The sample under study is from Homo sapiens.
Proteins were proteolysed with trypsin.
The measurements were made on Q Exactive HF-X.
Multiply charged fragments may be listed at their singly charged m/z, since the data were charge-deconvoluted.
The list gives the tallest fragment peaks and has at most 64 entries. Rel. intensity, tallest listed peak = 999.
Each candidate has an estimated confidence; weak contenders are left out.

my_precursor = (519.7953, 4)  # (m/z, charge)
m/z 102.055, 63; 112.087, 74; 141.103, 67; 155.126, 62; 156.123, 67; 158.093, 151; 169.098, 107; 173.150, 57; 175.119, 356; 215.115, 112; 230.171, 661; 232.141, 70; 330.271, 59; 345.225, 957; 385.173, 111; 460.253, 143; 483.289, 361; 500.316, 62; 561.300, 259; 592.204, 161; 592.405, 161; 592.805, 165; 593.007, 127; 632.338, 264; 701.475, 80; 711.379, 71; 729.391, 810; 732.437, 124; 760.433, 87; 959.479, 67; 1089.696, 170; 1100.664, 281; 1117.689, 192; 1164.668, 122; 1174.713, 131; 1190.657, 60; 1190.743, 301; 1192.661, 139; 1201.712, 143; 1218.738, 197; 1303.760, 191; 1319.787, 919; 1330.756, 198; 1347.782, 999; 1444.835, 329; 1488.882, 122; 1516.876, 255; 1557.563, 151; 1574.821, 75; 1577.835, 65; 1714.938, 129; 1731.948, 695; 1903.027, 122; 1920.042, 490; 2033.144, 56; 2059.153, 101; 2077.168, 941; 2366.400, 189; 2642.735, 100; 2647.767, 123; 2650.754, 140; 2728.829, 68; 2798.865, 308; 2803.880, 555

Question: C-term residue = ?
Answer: Arginine, i.e. R.

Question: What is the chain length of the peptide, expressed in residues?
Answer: Peptide length = 15 residues.

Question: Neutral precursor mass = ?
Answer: M = (m/z − 1.00728) × 4 = 2075.152 Da.

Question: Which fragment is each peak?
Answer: y1+ +R 175.119, y2+ +G 232.141, y3+ +L 345.225, y4+ +D 460.253, y5+ +T 561.300, y6+ +A 632.338, y7+ +P 729.391, y9+ +TE 959.479, b3+ +[TMT6plex]-RGG 500.316, b5+ +PY 760.433, b6+ +K[TMT6plex] 1117.689, b7+ +T 1218.738, b8+ +E 1347.782, b9+ +P 1444.835, b12+ +ATD 1731.948, y1-NH3+ 158.093, y2-NH3+ 215.115, y7-H2O+ 711.379, b3-NH3+ 483.289, b6-NH3+ 1100.664, b7-NH3+ 1201.712, b8-NH3+ 1330.756, a5+ 732.437, a6+ 1089.696, a7+ 1190.743, a8+ 1319.787, internal-PA-CO 141.103, internal-PA 169.098, internal-PATD 385.173, E immonium 102.055, R-NH3 immonium 112.087, intact tag 230.171

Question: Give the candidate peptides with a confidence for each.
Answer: [TMT6plex]-RGGPYK[TMT6plex]TEPATDLGR
Conf.: 99%

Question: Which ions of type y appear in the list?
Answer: y1, y2, y3, y4, y5, y6, y7 and y9.

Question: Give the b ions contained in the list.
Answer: b3, b5, b6, b7, b8, b9 and b12.

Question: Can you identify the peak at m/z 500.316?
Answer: That's b3+ at m/z 500.316, in other words the first 3 residues (RGG), charge 1+.

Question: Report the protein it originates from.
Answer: Lanosterol synthase (LSS, P48449), residues 10 to 24.